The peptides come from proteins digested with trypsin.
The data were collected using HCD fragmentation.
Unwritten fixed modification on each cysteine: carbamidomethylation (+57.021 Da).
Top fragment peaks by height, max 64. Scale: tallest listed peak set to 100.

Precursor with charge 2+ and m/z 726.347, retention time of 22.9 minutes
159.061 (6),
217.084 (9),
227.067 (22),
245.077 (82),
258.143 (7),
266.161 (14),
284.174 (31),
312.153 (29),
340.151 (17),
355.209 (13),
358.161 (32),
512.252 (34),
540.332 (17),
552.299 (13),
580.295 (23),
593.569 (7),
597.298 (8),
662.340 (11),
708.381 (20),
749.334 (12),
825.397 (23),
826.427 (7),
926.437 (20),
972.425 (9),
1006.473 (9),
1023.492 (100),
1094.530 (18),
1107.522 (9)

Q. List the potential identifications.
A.
#1 EDIAPTYCNLQK (secure)

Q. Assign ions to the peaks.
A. 217.084 [a2]; 227.067 [b2-H2O]; 245.077 [b2]; 258.143 [y2-NH3]; 340.151 [b3-H2O]; 358.161 [b3]; 512.252 [y8++]; 749.334 [internal PTYCNL]; 825.397 [y6]; 926.437 [y7]; 1006.473 [y8-NH3]; 1023.492 [y8]; 1094.530 [y9]

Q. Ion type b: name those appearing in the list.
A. b2 and b3.

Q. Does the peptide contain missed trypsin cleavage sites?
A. Count: 0.

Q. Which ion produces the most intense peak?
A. It is y8 at m/z 1023.492: the last 8 residues (PTYCNLQK), charge 1+.

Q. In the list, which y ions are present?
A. y6, y7, y8 and y9.